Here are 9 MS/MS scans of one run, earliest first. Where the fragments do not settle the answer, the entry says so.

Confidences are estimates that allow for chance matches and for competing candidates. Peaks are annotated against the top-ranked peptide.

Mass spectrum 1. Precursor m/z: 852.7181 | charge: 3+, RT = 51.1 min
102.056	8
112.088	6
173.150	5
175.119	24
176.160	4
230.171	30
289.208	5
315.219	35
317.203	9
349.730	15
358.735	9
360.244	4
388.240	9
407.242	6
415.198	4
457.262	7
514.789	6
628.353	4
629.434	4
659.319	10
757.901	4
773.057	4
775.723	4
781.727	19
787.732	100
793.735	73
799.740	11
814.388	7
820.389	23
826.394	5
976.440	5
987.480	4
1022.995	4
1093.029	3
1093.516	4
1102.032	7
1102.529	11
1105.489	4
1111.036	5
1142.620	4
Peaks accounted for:
| m/z | ion |
|---|---|
| 175.12 | y1 |
| 629.43 | y3 |
| 315.22 | y3^2+ |
| 317.20 | b1 |
| 388.24 | b2 |
| 349.73 | y4-H3PO4^2+ |
| 407.24 | y5-H3PO4^2+ |
| 514.79 | y7-H3PO4^2+ |
| 1142.62 | y8-H3PO4 |
| 628.35 | y9-H3PO4^2+ |
| 457.26 | b3-H3PO4 |
| 659.32 | b5-H3PO4 |
| 976.44 | b8-H3PO4 |
| 1105.49 | b9-H3PO4 |
| 289.21 | a1 |
| 360.24 | a2 |
| 102.06 | immonium E |
| 112.09 | immonium R-NH3 |
| 230.17 | tag ion |
Proposed peptide: [+229.1629]-SAS[+79.9663]SDTSEELNSQDS[+79.9663]PK[+229.1629]R, probability 65% / [+229.1629]-SASS[+79.9663]DTSEELNSQDS[+79.9663]PK[+229.1629]R, probability 20% / [+229.1629]-SASSDT[+79.9663]SEELNSQDS[+79.9663]PK[+229.1629]R, probability 5%
Positional isomers that this scan does not fully resolve.
Taxon: Mus musculus
Neutral mass: 2555.132 Da

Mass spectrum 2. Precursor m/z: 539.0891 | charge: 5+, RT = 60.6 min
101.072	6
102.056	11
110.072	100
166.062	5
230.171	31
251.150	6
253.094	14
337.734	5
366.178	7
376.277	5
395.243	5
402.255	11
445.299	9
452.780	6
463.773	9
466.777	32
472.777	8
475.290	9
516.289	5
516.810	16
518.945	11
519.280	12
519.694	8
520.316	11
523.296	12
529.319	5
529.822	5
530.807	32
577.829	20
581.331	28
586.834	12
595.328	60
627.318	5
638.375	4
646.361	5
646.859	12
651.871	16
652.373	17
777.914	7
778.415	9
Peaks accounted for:
| m/z | ion |
|---|---|
| 376.28 | y1 |
| 337.73 | b2^2+ |
| 402.26 | b3^2+ |
| 466.78 | b4^2+ |
| 530.81 | b5^2+ |
| 595.33 | b6^2+ |
| 651.87 | b7^2+ |
| 777.91 | b9^2+ |
| 518.95 | b9^3+ |
| 445.30 | y2-H3PO4 |
| 395.24 | y5-H3PO4^2+ |
| 463.77 | y6-H3PO4^2+ |
| 520.32 | y7-H3PO4^2+ |
| 577.83 | y8-H3PO4^2+ |
| 646.36 | y9-H3PO4^2+ |
| 251.15 | LH internal |
| 253.09 | HD internal |
| 366.18 | LHD internal |
| 101.07 | immonium Q |
| 102.06 | immonium E |
| 110.07 | immonium H |
| 230.17 | tag ion |
| 519.28 | b9^3+ 13C |
| 652.37 | b7^2+ 13C |
| 778.42 | b9^2+ 13C |
Proposed peptide: [+229.1629]-SK[+229.1629]EEQELHDIHSTRS[+79.9663]K[+229.1629], probability 70% / [+229.1629]-SK[+229.1629]EEQELHDIHS[+79.9663]TRSK[+229.1629], probability 15% / [+229.1629]-SK[+229.1629]EEQELHDIHST[+79.9663]RSK[+229.1629], probability 15%
Positional isomers that this scan does not fully resolve.
Taxon: Mus musculus
Neutral mass: 2690.409 Da

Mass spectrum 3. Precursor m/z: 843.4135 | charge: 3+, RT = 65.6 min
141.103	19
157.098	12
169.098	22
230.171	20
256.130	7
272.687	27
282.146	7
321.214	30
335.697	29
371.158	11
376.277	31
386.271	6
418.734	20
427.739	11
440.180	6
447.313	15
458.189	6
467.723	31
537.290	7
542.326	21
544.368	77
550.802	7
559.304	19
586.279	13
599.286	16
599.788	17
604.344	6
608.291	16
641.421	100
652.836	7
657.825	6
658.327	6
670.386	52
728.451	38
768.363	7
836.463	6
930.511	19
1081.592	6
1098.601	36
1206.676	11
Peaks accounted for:
| m/z | ion |
|---|---|
| 376.28 | y1 |
| 447.31 | y2 |
| 544.37 | y3 |
| 272.69 | y3^2+ |
| 641.42 | y4 |
| 321.21 | y4^2+ |
| 728.45 | y5 |
| 930.51 | y7 |
| 1098.60 | y9 |
| 386.27 | b1 |
| 768.36 | b4 |
| 542.33 | b3-H3PO4 |
| 670.39 | b4-H3PO4 |
| 335.70 | b4-H3PO4^2+ |
| 467.72 | b6-H3PO4^2+ |
| 141.10 | PA-CO internal |
| 169.10 | PA internal |
| 256.13 | PAS internal |
| 282.15 | SPP internal |
| 371.16 | PASD internal |
| 458.19 | PASDS internal |
| 230.17 | tag ion |
Proposed peptide: [+229.1629]-RSS[+79.9663]QPS[+79.9663]PTTVPASDSPPAK[+229.1629], probability 45% / [+229.1629]-RS[+79.9663]SQPS[+79.9663]PTTVPASDSPPAK[+229.1629], probability 35%
Positional isomers that this scan does not fully resolve.
Neutral mass: 2527.219 Da

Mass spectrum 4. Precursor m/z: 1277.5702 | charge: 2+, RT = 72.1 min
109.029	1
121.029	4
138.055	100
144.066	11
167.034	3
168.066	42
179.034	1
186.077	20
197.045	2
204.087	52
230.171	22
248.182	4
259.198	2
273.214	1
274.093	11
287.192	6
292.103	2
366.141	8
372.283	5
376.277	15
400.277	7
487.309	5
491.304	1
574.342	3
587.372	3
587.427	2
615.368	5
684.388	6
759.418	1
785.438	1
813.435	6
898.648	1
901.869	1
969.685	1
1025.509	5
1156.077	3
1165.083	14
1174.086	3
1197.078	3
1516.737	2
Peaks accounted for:
| m/z | ion |
|---|---|
| 376.28 | y1 |
| 491.30 | y2 |
| 287.19 | b1 |
| 400.28 | b2 |
| 487.31 | b3 |
| 615.37 | b4 |
| 574.34 | y3-CH4SO |
| 759.42 | y5-CH4SO |
| 684.39 | b5-H3PO4 |
| 813.44 | b6-H3PO4 |
| 1025.51 | b8-H3PO4 |
| 259.20 | a1 |
| 372.28 | a2 |
| 587.37 | a4 |
| 230.17 | tag ion |
Proposed peptide: [+229.1629]-GISQS[+79.9663]EPDLSC[+57.0215]M[+15.9949]TANM[+15.9949]DK[+229.1629], probability 95%
Molecular formula: C94[13C]8H171N24[15N]2O41PS3
Error: +2.1 ppm
Share of listed intensity explained: 24%
Taxon: Mus musculus
Neutral mass: 2553.126 Da

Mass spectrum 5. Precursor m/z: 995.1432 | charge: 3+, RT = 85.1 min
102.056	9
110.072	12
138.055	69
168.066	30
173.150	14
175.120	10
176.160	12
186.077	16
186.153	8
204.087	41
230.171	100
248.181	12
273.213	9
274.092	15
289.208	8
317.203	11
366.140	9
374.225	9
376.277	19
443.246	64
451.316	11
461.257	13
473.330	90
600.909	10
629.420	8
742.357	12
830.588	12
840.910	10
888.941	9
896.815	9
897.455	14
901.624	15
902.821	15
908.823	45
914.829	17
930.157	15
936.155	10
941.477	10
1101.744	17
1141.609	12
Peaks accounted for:
| m/z | ion |
|---|---|
| 376.28 | y1 |
| 473.33 | y2 |
| 830.59 | y3 |
| 901.62 | y4 |
| 451.32 | y4^2+ |
| 1101.74 | y6 |
| 600.91 | y7^2+ |
| 317.20 | b1 |
| 374.23 | b2 |
| 461.26 | b3 |
| 443.25 | b3-H2O |
| 742.36 | b6-H3PO4 |
| 289.21 | a1 |
| 629.42 | SLAK[+229.1629] internal |
| 102.06 | immonium E |
| 230.17 | tag ion |
Proposed peptide: [+229.1629]-SGSPS[+79.9663]DNS[+79.9663]GAEEM[+15.9949]EVSLAK[+229.1629]PK[+229.1629], probability 65% / [+229.1629]-SGS[+79.9663]PSDNS[+79.9663]GAEEM[+15.9949]EVSLAK[+229.1629]PK[+229.1629], probability 30%
Positional isomers that this scan does not fully resolve.
Taxon: Mus musculus
Neutral mass: 2982.408 Da

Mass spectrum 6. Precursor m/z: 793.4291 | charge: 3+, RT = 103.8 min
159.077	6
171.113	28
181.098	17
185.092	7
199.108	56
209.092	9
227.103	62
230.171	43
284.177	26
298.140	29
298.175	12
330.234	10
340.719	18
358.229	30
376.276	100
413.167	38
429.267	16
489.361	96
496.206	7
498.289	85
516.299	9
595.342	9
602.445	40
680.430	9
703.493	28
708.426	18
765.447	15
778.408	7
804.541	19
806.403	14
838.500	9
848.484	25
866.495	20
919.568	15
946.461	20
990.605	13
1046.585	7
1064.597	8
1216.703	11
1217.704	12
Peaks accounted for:
| m/z | ion |
|---|---|
| 376.28 | y1 |
| 489.36 | y2 |
| 602.45 | y3 |
| 703.49 | y4 |
| 804.54 | y5 |
| 919.57 | y6 |
| 990.61 | y7 |
| 1216.70 | y9 |
| 358.23 | b1 |
| 429.27 | b2 |
| 806.40 | b5 |
| 498.29 | b3-H3PO4 |
| 595.34 | b4-H3PO4 |
| 708.43 | b5-H3PO4 |
| 765.45 | b6-H3PO4 |
| 866.50 | b7-H3PO4 |
| 946.46 | b7-H2O |
| 1064.60 | b9-H3PO4 |
| 330.23 | a1 |
| 778.41 | a5 |
| 159.08 | GT internal |
| 171.11 | LG internal |
| 181.10 | TP-H2O internal |
| 199.11 | TP internal |
| 209.09 | PE-H2O internal |
| 227.10 | PE internal |
| 298.14 | PEA internal |
| 413.17 | PEAD internal |
| 230.17 | tag ion |
| 1217.70 | y9 13C |
Proposed peptide: [+229.1629]-QAS[+79.9663]PLGTPTPEADTTLLK[+229.1629], probability 99%
Molecular formula: C96[13C]8H175N22[15N]2O36P
Error: +4.5 ppm
Share of listed intensity explained: 87%
Taxon: Mus musculus
Neutral mass: 2377.265 Da

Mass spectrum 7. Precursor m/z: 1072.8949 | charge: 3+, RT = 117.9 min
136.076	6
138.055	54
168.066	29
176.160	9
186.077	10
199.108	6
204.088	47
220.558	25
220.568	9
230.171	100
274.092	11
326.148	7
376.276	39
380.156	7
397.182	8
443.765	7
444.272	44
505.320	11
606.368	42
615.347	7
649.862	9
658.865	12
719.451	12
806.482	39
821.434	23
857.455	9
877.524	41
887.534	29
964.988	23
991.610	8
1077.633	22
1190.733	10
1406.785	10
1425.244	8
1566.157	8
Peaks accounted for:
| m/z | ion |
|---|---|
| 376.28 | y1 |
| 505.32 | y2 |
| 606.37 | y3 |
| 719.45 | y4 |
| 806.48 | y5 |
| 877.52 | y6 |
| 1077.63 | y8 |
| 1190.73 | y9 |
| 1406.79 | y11 |
| 887.53 | b5-H3PO4 |
| 444.27 | b5-H3PO4^2+ |
| 615.35 | b9-H3PO4^2+ |
| 658.87 | b10-H3PO4^2+ |
| 821.43 | b13-H3PO4^2+ |
| 964.99 | b16-H3PO4^2+ |
| 199.11 | PT internal |
| 326.15 | PNN internal |
| 397.18 | PNNA internal |
| 230.17 | tag ion |
Proposed peptide: [+229.1629]-SSK[+229.1629]GS[+79.9663]PTGSSPNNASELSLASLTEK[+229.1629], probability 60% / [+229.1629]-S[+79.9663]SK[+229.1629]GSPTGSSPNNASELSLASLTEK[+229.1629], probability 25% / [+229.1629]-SS[+79.9663]K[+229.1629]GSPTGSSPNNASELSLASLTEK[+229.1629], probability 15%
Positional isomers that this scan does not fully resolve.
Taxon: Mus musculus
Neutral mass: 3215.663 Da

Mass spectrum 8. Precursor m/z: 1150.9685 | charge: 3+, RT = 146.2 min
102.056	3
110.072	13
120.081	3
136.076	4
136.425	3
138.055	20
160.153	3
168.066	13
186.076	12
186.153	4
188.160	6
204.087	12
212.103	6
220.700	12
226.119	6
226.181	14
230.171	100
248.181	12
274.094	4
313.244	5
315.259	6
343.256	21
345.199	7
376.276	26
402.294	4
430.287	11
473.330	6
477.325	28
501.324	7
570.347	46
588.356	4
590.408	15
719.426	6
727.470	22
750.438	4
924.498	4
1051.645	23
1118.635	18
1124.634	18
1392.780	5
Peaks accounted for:
| m/z | ion |
|---|---|
| 376.28 | y1 |
| 477.33 | y2 |
| 590.41 | y3 |
| 727.47 | y4 |
| 1051.65 | y7 |
| 343.26 | b1 |
| 430.29 | b2 |
| 501.32 | b3 |
| 570.35 | b4-H3PO4 |
| 924.50 | b7-H3PO4 |
| 719.43 | b10-H3PO4^2+ |
| 315.26 | a1 |
| 402.29 | a2 |
| 473.33 | a3 |
| 212.10 | PN internal |
| 226.12 | PQ internal |
| 102.06 | immonium E |
| 110.07 | immonium H |
| 120.08 | immonium F |
| 136.08 | immonium Y |
| 230.17 | tag ion |
Proposed peptide: [+229.1629]-LSAS[+79.9663]PQEVGK[+229.1629]PYLESFQPNLHITK[+229.1629], probability 90%
Molecular formula: C146[13C]12H252N34[15N]3O46P
Error: +7.8 ppm
Share of listed intensity explained: 67%
Taxon: Mus musculus
Neutral mass: 3449.884 Da

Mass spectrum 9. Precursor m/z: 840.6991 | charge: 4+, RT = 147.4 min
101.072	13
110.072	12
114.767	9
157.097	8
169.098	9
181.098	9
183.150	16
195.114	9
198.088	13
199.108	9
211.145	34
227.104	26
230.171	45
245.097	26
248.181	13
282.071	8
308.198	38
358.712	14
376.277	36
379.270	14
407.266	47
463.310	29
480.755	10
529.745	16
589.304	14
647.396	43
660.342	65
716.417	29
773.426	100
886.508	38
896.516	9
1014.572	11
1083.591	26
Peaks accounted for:
| m/z | ion |
|---|---|
| 376.28 | y1 |
| 463.31 | y2 |
| 647.40 | y4 |
| 529.75 | y7^2+ |
| 589.30 | b3 |
| 660.34 | b4 |
| 773.43 | b5 |
| 886.51 | b6 |
| 1014.57 | b7 |
| 716.42 | y5-H3PO4 |
| 358.71 | y5-H3PO4^2+ |
| 480.76 | y7-H3PO4^2+ |
| 1083.59 | b8-H2O |
| 181.10 | PT-H2O internal |
| 183.15 | PL-CO internal |
| 195.11 | PP internal |
| 199.11 | PT internal |
| 211.15 | PL internal |
| 227.10 | PE internal |
| 245.10 | PM[+15.9949] internal |
| 308.20 | PPL internal |
| 407.27 | PPLV internal |
| 101.07 | immonium Q |
| 230.17 | tag ion |
Proposed peptide: [+229.1629]-ETEALLQSIGISPEPPLVPTPM[+15.9949]S[+79.9663]PSSK[+229.1629], probability 90%
Molecular formula: C140[13C]8H246N31[15N]2O50PS
Error: +8.5 ppm
Share of listed intensity explained: 88%
Taxon: Mus musculus
Neutral mass: 3358.767 Da

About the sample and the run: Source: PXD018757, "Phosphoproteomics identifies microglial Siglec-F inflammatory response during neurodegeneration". Sample organism: Mus musculus. Urea lysis, trypsin digestion, TMT 6/10-plex labelling, pTyr IP plus IMAC, pSer/pThr motif IP, high-pH fractionation, Fe-NTA; nanoLC-MS/MS on Q Exactive Plus/HF-X Orbitrap, HCD. enzyme=trypsin. Fragmentation mode: HCD.